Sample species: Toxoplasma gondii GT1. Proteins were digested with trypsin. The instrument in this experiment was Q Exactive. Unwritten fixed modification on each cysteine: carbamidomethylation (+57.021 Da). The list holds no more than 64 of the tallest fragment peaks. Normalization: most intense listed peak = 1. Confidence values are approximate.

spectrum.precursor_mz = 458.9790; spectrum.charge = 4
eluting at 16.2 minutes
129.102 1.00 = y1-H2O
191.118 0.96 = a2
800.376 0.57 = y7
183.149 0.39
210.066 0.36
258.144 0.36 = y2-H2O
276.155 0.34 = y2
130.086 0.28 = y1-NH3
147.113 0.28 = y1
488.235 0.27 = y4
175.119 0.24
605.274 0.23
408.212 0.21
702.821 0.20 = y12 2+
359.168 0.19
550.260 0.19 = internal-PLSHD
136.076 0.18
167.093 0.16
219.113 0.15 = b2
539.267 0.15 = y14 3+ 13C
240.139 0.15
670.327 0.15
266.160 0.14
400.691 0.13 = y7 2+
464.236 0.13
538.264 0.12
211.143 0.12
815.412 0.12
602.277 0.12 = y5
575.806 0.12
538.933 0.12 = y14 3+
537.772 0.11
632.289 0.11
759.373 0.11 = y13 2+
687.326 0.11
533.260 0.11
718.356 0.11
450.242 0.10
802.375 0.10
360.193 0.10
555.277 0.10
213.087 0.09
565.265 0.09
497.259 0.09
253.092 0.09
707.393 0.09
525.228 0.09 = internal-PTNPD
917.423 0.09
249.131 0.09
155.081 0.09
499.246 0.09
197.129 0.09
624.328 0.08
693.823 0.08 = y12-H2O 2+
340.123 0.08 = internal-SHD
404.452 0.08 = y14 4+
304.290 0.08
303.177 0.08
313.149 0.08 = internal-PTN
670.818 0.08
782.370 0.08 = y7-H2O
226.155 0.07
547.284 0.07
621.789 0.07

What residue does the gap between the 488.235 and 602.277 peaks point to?
Between the peaks lies a gap of 114.042, matching asparagine (N), for which the residue mass is 114.043.

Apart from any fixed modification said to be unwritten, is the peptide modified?
None.

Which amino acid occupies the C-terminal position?
It is lysine (K).

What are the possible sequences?
1. AFPLSHDHKPTNPDEK	confident